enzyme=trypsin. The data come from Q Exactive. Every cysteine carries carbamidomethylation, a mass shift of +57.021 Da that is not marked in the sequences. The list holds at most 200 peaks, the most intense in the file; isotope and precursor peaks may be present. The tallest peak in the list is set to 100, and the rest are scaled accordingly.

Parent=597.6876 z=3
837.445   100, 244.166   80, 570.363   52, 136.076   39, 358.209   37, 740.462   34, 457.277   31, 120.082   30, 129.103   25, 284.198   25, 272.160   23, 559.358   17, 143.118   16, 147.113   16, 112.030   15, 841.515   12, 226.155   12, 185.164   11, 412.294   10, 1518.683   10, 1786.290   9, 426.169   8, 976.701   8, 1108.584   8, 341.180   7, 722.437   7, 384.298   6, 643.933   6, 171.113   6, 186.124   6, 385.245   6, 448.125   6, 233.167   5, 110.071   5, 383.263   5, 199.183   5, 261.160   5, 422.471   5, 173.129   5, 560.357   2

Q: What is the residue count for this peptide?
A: Residues: 16.

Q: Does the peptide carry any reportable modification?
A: No.

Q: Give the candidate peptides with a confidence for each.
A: KGILFYDITGILVNPK
Conf.: 99%

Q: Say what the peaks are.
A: b7 at 837.445, y2 at 244.166, y5 at 570.363, imm Y at 136.076, y3 at 358.209, y7 at 740.462, y4 at 457.277, imm F at 120.082, y1-H2O at 129.103, GIL internal at 284.198, ITG internal at 272.160, b5 at 559.358, GI-CO internal at 143.118, y1 at 147.113, y8 at 841.515, y2-H2O at 226.155, b4 at 412.294, FYD internal at 426.169, y3-NH3 at 341.180, a4 at 384.298, GI internal at 171.113, b2 at 186.124, ITGI internal at 385.245, LF-CO internal at 233.167, GILV internal at 383.263, LF internal at 261.160, b5 M+1 at 560.357

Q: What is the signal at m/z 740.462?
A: m/z 740.462 represents y7, namely the last 7 residues (GILVNPK), charge 1+.